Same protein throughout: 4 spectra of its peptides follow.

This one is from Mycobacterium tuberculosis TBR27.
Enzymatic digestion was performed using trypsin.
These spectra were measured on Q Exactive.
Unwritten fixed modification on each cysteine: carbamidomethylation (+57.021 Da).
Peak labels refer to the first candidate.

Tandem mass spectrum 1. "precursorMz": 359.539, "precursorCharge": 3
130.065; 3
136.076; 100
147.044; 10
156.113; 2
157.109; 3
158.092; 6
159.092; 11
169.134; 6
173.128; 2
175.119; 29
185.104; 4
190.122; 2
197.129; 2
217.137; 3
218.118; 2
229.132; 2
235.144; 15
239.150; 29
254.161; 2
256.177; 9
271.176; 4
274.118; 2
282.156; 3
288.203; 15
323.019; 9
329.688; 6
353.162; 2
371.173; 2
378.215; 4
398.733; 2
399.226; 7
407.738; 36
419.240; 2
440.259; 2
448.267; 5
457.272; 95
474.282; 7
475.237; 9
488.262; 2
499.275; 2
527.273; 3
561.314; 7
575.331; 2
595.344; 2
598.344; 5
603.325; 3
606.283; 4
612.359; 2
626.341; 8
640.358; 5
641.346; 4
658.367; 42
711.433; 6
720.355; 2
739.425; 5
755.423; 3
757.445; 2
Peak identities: 175.119 is y1 +R, 288.203 is y2 +L, 474.282 is y3 +W, 561.314 is y4 +S, 658.367 is y5 +P, 329.688 is y5^2, 407.738 is y6^2 +R, 457.272 is y7^2 +V, 419.240 is b3 +YVR, 603.325 is b5 +PS, 157.109 is y1-H2O, 158.092 is y1-NH3, 271.176 is y2-NH3, 229.132 is y3-NH3^2, 640.358 is y5-H2O, 641.346 is y5-NH3, 398.733 is y6-H2O^2, 399.226 is y6-NH3^2, 448.267 is y7-H2O^2, 235.144 is a2, 575.331 is a5, 254.161 is internal RP, 256.177 is internal VR, 274.118 is internal SW, 353.162 is internal PSW-H2O, 371.173 is internal PSW, 440.259 is internal VRPS, 527.273 is internal RPSW, 136.076 is imm(Y), 159.092 is imm(W)
Rank 1: YVRPSWLR, probability 99%

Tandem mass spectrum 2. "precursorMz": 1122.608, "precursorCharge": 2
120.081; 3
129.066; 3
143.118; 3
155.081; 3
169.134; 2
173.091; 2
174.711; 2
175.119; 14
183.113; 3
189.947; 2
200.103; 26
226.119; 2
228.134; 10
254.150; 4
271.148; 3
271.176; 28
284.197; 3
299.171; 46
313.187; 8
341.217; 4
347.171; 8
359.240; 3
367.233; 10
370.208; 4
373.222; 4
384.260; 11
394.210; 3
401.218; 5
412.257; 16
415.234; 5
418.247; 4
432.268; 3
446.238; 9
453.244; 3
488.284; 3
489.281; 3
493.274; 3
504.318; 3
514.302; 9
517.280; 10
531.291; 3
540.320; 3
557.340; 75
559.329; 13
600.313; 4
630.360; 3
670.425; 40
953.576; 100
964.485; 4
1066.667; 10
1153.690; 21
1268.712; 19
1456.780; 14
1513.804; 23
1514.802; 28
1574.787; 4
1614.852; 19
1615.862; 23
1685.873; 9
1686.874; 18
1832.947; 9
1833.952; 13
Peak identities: 175.119 is y1 +R, 359.240 is y3 +AL, 557.340 is y5 +PT, 670.425 is y6 +L, 953.576 is y9 +PSV, 1066.667 is y10 +L, 1153.690 is y11 +S, 1268.712 is y12 +D, 1456.780 is y14 +GM, 1513.804 is y15 +G, 1614.852 is y16 +T, 1685.873 is y17 +A, 1832.947 is y18 +F, 129.066 is b2 +AG, 200.103 is b3 +A, 299.171 is b4 +V, 412.257 is b5 +I, 559.329 is b6 +F, 630.360 is b7 +A, 1574.787 is b17, 271.176 is y2-NH3, 384.260 is a5, 155.081 is internal AT-H2O, 173.091 is internal AT, 228.134 is internal GAV, 284.197 is internal AVI, 341.217 is internal GAVI, 120.081 is imm(F), 1514.802 is y15 iso1, 1615.862 is y16 iso1, 1686.874 is y17 iso1, 1833.952 is y18 iso1
Rank 1: AGAVIFATGGMDSLPSVLPTALR, probability 99%

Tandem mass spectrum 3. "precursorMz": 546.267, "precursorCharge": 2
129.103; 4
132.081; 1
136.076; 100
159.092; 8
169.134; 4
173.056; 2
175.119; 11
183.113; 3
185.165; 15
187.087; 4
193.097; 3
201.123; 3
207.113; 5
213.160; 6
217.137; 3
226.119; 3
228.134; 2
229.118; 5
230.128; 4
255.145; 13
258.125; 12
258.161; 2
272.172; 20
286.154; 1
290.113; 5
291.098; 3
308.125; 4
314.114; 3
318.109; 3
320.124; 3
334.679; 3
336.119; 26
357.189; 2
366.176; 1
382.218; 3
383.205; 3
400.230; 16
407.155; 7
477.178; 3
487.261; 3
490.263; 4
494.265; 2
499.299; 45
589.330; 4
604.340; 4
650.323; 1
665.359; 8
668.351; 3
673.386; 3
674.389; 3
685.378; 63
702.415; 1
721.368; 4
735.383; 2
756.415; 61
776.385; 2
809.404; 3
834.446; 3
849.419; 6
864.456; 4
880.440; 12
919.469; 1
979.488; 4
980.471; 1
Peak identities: 175.119 is y1 +R, 272.172 is y2 +P, 400.230 is y3 +Q, 499.299 is y4 +V, 685.378 is y5 +W, 756.415 is y6 +A, 173.056 is b2 +DG, 336.119 is b3 +Y, 407.155 is b4 +A, 255.145 is y2-NH3, 382.218 is y3-H2O, 383.205 is y3-NH3, 668.351 is y5-NH3, 334.679 is y5-NH3^2, 318.109 is b3-H2O, 308.125 is a3, 226.119 is internal QP, 228.134 is internal VQ, 230.128 is internal AW-CO, 258.125 is internal AW, 258.161 is internal WV-CO, 286.154 is internal WV, 357.189 is internal AWV, 136.076 is imm(Y), 159.092 is imm(W)
Rank 1: DGYAWVQPR, probability 99%

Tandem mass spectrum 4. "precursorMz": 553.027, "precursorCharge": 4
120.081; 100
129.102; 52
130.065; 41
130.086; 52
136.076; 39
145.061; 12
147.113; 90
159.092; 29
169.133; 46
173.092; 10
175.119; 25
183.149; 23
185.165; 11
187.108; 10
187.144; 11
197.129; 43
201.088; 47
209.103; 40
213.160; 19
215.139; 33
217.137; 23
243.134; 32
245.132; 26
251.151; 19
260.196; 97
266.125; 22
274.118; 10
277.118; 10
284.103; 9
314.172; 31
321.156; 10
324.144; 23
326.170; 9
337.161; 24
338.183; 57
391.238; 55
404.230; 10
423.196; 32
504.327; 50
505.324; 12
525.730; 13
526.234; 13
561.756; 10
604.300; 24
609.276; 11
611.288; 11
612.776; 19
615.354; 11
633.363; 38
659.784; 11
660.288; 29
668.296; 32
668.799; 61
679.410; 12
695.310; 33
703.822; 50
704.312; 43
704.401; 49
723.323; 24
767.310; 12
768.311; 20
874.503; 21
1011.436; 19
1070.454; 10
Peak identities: 147.113 is y1 +K, 260.196 is y2 +L, 391.238 is y3 +M, 504.327 is y4 +L, 633.363 is y5 +E, 704.401 is y6 +A, 874.503 is y8 +AV, 404.230 is y11^3 +AHQ, 423.196 is b4, 609.276 is b5 +W, 723.323 is b6 +N, 1070.454 is b9 +FEA, 668.296 is b11^2 +HQ, 703.822 is b12^2 +A, 129.102 is y1-H2O, 130.086 is y1-NH3, 615.354 is y5-H2O, 659.784 is b11-NH3^2, 695.310 is b12-NH3^2, 145.061 is a2, 173.092 is internal EA-CO, 201.088 is internal EA, 209.103 is internal AH, 215.139 is internal EL-CO, 217.137 is internal LM-CO, 243.134 is internal EL, 245.132 is internal LM, 251.151 is internal IH, 266.125 is internal HQ, 277.118 is internal FE, 314.172 is internal AEL, 324.144 is internal HW, 337.161 is internal AHQ, 120.081 is imm(F), 159.092 is imm(W), 505.324 is y4 iso1, 704.312 is b12^2 iso1
Rank 1: DGIHWNFEAHQAVAELMLK, probability 99%

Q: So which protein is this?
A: Diglucosylglycerate octanoyltransferase (octT, P71725).

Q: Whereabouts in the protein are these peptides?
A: AGAVIFATGGMDSLPSVLPTALR (77-99), YVRPSWLR (104-111), DGYAWVQPR (116-124), DGIHWNFEAHQAVAELMLK (215-233).

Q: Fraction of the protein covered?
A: 24%, that is 59 of 247 residues.